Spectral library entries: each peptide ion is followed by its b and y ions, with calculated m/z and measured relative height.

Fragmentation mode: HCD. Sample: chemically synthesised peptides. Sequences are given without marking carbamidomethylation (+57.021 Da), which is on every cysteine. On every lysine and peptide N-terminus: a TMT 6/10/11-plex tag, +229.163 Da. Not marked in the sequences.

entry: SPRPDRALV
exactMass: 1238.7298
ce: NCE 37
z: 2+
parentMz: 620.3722
mz: [118.086,231.170,317.202,391.722,458.309,462.275,469.772,505.291,561.833,570.356,670.388,782.436,923.542]
intensity: [3,4,30,32,97,29,31,19,100,20,22,66,11]
label: ["y1","y2","b1","b5²⁺","y4","y8²⁺","b6²⁺","b7²⁺","b8²⁺","b3","y6","b5","y8"]

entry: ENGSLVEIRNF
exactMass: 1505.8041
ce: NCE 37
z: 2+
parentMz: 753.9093
mz: [166.086,280.129,359.213,436.230,473.256,530.277,549.314,614.348,617.309,671.370,678.357,730.393,777.425,829.462,890.509,958.504,977.541,1034.563,1071.588,1148.606]
intensity: [13,5,28,6,10,8,71,34,35,14,10,75,7,55,7,100,7,15,13,36]
label: ["y1","y2","b1","y3","b2","b3","y4","b9²⁺","b4","b10²⁺","y5","b5","y6","b6","y7","b7","y8","y9","b8","y10"]

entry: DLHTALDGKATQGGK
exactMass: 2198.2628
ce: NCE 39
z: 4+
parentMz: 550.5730
mz: [217.152,245.663,298.174,345.197,348.698,376.276,384.216,433.297,440.758,458.281,470.610,490.319,494.289,498.272,526.782,574.364,581.337,595.340,602.874,618.377,660.388,696.388,705.411,716.930,719.425,740.930,752.448,767.425,790.462,791.454,802.972,995.536]
intensity: [6,1,95,64,88,17,35,16,7,100,8,73,7,9,2,8,3,32,94,28,78,5,5,59,19,2,38,6,12,5,12,2]
label: ["y2²⁺","y3²⁺","b3²⁺","b1","b4²⁺","y1","b5²⁺","y2","b6²⁺","b2","b9³⁺","y3","b10³⁺","b7²⁺","b8²⁺","y7²⁺","y13³⁺","b3","y8²⁺","y4","y9²⁺","b4","b9²⁺","y10²⁺","y5","b10²⁺","y11²⁺","b5","y6","b11²⁺","y12²⁺","b7"]

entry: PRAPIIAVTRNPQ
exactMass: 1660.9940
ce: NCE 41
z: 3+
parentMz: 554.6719
mz: [147.076,242.166,244.129,277.684,308.164,326.211,382.753,439.295,474.813,483.324,524.347,615.321,651.414,668.396,714.389,758.470,764.498,785.426,877.582,898.510,948.619,1011.595,1047.688,1108.647,1179.684]
intensity: [3,95,11,23,4,42,57,47,100,14,39,14,68,8,26,8,30,72,9,46,18,8,5,22,5]
label: ["y1","b2²⁺","y2","b3²⁺","y5²⁺","b4²⁺","b5²⁺","b6²⁺","b7²⁺","b2","b8²⁺","y5","b4","y12²⁺","y6","b12²⁺","b5","y7","b6","y8","b7","y9","b8","y10","y11"]

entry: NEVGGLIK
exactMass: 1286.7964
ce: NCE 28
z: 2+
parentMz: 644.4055
mz: [344.213,376.276,473.256,489.360,572.324,602.444,629.346,659.465,686.367,716.487,799.451,815.555,912.535,944.598]
intensity: [42,86,100,34,74,7,20,21,13,98,39,54,40,24]
label: ["b1","y1","b2","y2","b3","y3","b4","y4","b5","y5","b6","y6","b7","y7"]

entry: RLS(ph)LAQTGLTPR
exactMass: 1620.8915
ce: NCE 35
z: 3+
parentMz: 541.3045
mz: [175.119,193.639,250.181,272.172,333.681,373.219,386.271,386.719,390.223,425.741,486.303,489.770,543.325,625.347,644.373,772.431,843.468,956.552]
intensity: [60,28,14,44,32,26,13,6,8,48,14,33,86,8,100,62,35,25]
label: ["y1","b1²⁺","b2²⁺","y2","b3²⁺","y3","b1","y7²⁺","b4²⁺","b5²⁺","y4","b6²⁺","y5","b9²⁺","y6","y7","y8","y9"]

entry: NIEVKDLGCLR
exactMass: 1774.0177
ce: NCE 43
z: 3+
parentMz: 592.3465
mz: [175.119,288.203,344.213,448.234,457.297,505.255,521.837,545.816,579.350,586.340,595.350,618.339,635.892,664.403,685.408,733.366,1090.624,1189.693]
intensity: [63,12,74,5,28,14,6,2,47,59,3,100,4,6,18,13,2,2]
label: ["y1","y2","b1","y3","b2","y4","b5²⁺","y7²⁺","b6²⁺","b3","y8²⁺","y5","b7²⁺","b8²⁺","b4","y6","y7","y8"]

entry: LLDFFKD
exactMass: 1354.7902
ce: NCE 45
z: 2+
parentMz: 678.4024
mz: [343.254,456.338,491.303,571.365,638.371,718.434,785.440,865.502,900.466,1013.551]
intensity: [63,23,22,100,13,18,20,7,8,7]
label: ["b1","b2","y2","b3","y3","b4","y4","b5","y5","y6"]

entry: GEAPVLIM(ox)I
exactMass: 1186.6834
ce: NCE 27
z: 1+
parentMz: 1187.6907
mz: [279.137,287.192,392.221,416.234,487.271,505.305,584.324,683.393,701.427,772.464,796.477,909.561,1056.596]
intensity: [7,5,8,36,100,5,14,83,29,5,93,77,8]
label: ["y2","b1","y3","b2","b3","y4","b4","b5","y6","y7","b6","b7","b8"]

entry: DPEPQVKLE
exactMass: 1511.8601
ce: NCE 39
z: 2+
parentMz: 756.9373
mz: [148.060,345.197,442.250,471.795,571.292,618.402,626.869,668.345,683.411,717.471,796.404,845.529,895.472,942.582,1168.677]
intensity: [3,100,4,4,24,16,13,3,5,11,14,2,7,27,17]
label: ["y1","b1","b2","y6²⁺","b3","y3","b7²⁺","b4","b8²⁺","y4","b5","y5","b6","y6","y8"]

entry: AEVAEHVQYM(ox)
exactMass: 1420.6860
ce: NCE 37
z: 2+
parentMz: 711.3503
mz: [166.053,301.207,329.117,430.250,433.732,483.266,529.318,547.296,600.355,729.398,866.457,965.525]
intensity: [11,3,8,13,65,9,15,9,28,100,16,2]
label: ["y1","b1","y2","b2","b6²⁺","b7²⁺","b3","b8²⁺","b4","b5","b6","b7"]

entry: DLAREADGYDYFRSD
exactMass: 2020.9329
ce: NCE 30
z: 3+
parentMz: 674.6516
mz: [221.077,343.213,345.197,377.178,407.735,443.253,458.281,500.767,524.246,529.318,610.809,668.323,687.310,749.854,802.337,823.388,839.379,965.400,1022.421,1137.448,1208.485,1337.528]
intensity: [6,8,8,2,4,3,3,100,4,3,4,81,39,13,8,6,10,1,29,3,1,1]
label: ["y2","b4²⁺","b1","y3","b5²⁺","b6²⁺","b2","b7²⁺","y4","b3","b9²⁺","b10²⁺","y5","b11²⁺","y6","b12²⁺","y14²⁺","y7","y8","y9","y10","y11"]

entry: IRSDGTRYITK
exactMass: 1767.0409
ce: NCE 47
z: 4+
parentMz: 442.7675
mz: [250.181,293.697,339.200,343.254,351.211,376.276,379.722,393.554,430.245,477.323,534.324,586.387,590.407,635.354,701.414,753.471,859.484]
intensity: [17,3,12,34,57,72,13,3,16,100,10,4,15,3,8,9,10]
label: ["b2²⁺","b3²⁺","b7³⁺","b1","b4²⁺","y1","b5²⁺","b8³⁺","b6²⁺","y2","y7²⁺","b3","y3","y9²⁺","b4","y4","b6"]

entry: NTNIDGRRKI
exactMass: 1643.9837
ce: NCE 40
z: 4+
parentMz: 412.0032
mz: [132.102,286.866,323.234,325.208,344.213,362.903,429.795,445.261,487.309,489.360,559.304,672.388,787.415]
intensity: [3,100,7,7,65,2,20,64,9,16,52,7,30]
label: ["y1","y5³⁺","y3²⁺","y6³⁺","b1","y7³⁺","y5²⁺","b2","y6²⁺","y2","b3","b4","b5"]